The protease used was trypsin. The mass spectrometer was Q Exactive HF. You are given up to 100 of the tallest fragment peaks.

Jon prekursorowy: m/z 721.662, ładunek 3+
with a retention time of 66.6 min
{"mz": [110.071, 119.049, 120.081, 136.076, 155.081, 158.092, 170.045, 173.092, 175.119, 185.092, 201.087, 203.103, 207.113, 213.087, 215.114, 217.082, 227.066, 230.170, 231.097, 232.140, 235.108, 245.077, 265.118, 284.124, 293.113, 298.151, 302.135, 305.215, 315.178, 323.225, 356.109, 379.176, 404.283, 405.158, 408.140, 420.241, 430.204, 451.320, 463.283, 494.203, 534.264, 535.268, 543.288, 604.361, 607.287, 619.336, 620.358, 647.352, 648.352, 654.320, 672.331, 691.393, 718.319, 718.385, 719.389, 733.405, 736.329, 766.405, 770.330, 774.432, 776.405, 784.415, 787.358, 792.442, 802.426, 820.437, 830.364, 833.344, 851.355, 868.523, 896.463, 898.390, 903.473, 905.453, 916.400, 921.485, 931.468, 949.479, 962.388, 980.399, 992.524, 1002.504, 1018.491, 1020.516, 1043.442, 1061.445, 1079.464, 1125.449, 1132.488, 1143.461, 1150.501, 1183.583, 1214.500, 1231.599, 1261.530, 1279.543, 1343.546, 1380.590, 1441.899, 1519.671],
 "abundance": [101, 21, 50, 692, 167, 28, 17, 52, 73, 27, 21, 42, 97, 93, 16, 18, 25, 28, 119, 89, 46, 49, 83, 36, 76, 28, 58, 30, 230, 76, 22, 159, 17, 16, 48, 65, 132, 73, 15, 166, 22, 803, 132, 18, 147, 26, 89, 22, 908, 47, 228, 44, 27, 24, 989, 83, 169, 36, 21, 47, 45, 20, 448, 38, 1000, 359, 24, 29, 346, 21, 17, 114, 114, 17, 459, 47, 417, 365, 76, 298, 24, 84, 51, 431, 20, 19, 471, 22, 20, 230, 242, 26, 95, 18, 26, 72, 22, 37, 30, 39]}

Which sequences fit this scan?
(+304.21)-DDIATEAYEDELDM(+15.99)GR (0.99)

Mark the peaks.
{"175.119": "y1+", "232.140": "y2+", "379.176": "y3+", "494.203": "y4+", "607.287": "y5+", "736.329": "y6+", "851.355": "y7+", "980.399": "y8+", "1143.461": "y9+", "1214.500": "y10+", "1343.546": "y11+", "420.241": "b1+", "535.268": "b2+", "648.352": "b3+", "719.389": "b4+", "820.437": "b5+", "949.479": "b6+", "1020.516": "b7+", "1183.583": "b8+", "158.092": "y1-NH3+", "215.114": "y2-NH3+", "315.178": "y3-CH4SO+", "430.204": "y4-CH4SO+", "543.288": "y5-CH4SO+", "672.331": "y6-CH4SO+", "718.319": "y6-H2O+", "787.358": "y7-CH4SO+", "833.344": "y7-H2O+", "916.400": "y8-CH4SO+", "962.388": "y8-H2O+", "1079.464": "y9-CH4SO+", "1125.449": "y9-H2O+", "1150.501": "y10-CH4SO+", "1279.543": "y11-CH4SO+", "1380.590": "y12-CH4SO+", "802.426": "b5-H2O+", "931.468": "b6-H2O+", "1002.504": "b7-H2O+", "620.358": "a3+", "691.393": "a4+", "792.442": "a5+", "921.485": "a6+", "992.524": "a7+", "155.081": "internal AT-H2O", "173.092": "internal AT", "201.087": "internal EA", "203.103": "internal TE-CO", "207.113": "internal AY-CO", "213.087": "internal TE-H2O", "217.082": "internal ED-CO", "227.066": "internal ED-H2O", "231.097": "internal TE", "235.108": "internal AY", "245.077": "internal ED", "265.118": "internal YE-CO", "284.124": "internal ATE-H2O", "293.113": "internal YE", "302.135": "internal ATE", "408.140": "internal YED", "136.076": "imm. Y", "305.215": "tag ion"}

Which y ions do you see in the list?
y1, y2, y3, y4, y5, y6, y7, y8, y9, y10 and y11.